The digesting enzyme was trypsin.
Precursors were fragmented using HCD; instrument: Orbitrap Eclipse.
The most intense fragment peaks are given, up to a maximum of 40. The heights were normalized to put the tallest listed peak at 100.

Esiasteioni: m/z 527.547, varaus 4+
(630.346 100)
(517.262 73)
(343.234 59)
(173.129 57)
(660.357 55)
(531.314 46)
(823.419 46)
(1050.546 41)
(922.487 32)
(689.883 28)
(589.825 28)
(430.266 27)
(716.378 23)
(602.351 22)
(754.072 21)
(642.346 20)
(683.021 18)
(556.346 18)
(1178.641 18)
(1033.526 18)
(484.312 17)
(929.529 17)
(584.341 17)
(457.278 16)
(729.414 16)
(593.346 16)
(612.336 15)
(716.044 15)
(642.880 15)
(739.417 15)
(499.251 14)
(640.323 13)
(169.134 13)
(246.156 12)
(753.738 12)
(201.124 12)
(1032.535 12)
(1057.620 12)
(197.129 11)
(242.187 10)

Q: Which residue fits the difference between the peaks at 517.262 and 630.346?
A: The residue matching the gap of 113.084 is leucine or isoleucine (L/I), residue mass 113.084.

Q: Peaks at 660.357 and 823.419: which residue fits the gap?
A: Spacing 163.062 -> tyrosine (Y), residue mass 163.063.

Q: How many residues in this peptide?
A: Residues: 19.

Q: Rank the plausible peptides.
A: KTTGEIVSIKQVYETSPVK
Certainty: 99%

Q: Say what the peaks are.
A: [(343.234, "y3"), (430.266, "y4"), (531.314, "y5"), (660.357, "y6"), (823.419, "y7"), (922.487, "y8"), (1050.546, "y9"), (1178.641, "y10"), (589.825, "y10(2+)"), (689.883, "y12(2+)"), (739.417, "y13(2+)"), (517.262, "b5"), (630.346, "b6"), (729.414, "b7"), (929.529, "b9"), (1057.620, "b10"), (593.346, "b11(2+)"), (642.880, "b12(2+)"), (642.346, "y6-18"), (1032.535, "y9-18"), (1033.526, "y9-17"), (499.251, "b5-18"), (612.336, "b6-18"), (584.341, "b11-18(2+)"), (602.351, "a6"), (169.134, "internal PV-28"), (173.129, "internal SI-28"), (197.129, "internal PV"), (201.124, "internal SI"), (242.187, "internal IK"), (457.278, "internal SIKQ")]

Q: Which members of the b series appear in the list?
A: b5, b6, b7, b9, b10, b11 and b12.

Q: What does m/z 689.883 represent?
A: m/z 689.883, ion y12(2+), the last 12 residues (SIKQVYETSPVK), charge 2+.

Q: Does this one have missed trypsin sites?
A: n = 2; after K1 and K10.